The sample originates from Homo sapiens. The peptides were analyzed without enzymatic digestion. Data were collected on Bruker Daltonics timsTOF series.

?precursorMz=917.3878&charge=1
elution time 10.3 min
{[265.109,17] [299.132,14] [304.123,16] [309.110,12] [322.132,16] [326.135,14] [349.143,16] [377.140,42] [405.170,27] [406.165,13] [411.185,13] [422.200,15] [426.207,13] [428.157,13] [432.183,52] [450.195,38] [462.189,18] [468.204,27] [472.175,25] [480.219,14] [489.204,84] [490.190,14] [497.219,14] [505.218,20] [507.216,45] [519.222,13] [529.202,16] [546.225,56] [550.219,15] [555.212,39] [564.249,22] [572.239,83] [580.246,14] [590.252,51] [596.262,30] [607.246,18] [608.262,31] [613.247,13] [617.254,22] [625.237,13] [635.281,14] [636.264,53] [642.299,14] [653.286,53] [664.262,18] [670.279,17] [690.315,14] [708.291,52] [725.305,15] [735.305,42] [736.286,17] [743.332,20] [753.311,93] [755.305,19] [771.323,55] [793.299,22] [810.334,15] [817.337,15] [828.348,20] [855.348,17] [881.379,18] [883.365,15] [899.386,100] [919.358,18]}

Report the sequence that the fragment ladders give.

For precursor m/z 917.3878 and charge 1+: neutral mass 916.381 Da.

The y series is read from the C-terminus and starts from water plus a proton (19.018):
y? 411.185: +392.167 = residues not identified by this step
y? 468.204: +57.019 = G
y? 596.262: +128.058 = Q
y? 653.286: +57.024 = G
How far from the last y ion to MH+? 264.10 = a gap, perhaps T + Y

b ladder (N-terminus first), start = proton (1.007):
b? 450.195: +449.188 = residues not identified by this step
b? 507.216: +57.021 = G
b? 608.262: +101.046 = T
b? 771.323: +163.061 = Y
b? 828.348: +57.025 = G
From the last b ion to the whole peptide (MH+ - H2O): 71.03 = A

So far the sequence reads {264.10}GQGTYGA, with masses in place of the unread parts.

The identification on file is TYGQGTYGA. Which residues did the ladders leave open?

264.10 Da is TY, whose residues add up to 264.111.
The peptide's calculated mass is 916.393 Da.

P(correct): 0.99
Peak labels: precursor-H2O = 899.39, b7-H2O = 753.31, b5-H2O = 489.20, b7 = 771.32, y7-NH3 = 636.26, y7 = 653.29, b4-H2O = 432.18, b6-H2O = 590.25, b5 = 507.22, b4 = 450.20, b6 = 608.26, y6 = 596.26, y5 = 468.20, b8 = 828.35, a7 = 743.33, int(GTY-H2O) = 304.12, int(GTY) = 322.13, int(YGQ) = 349.14, b8-H2O = 810.33, a4 = 422.20, b5-NH3 = 490.19, int(YGQG) = 406.17, y4 = 411.19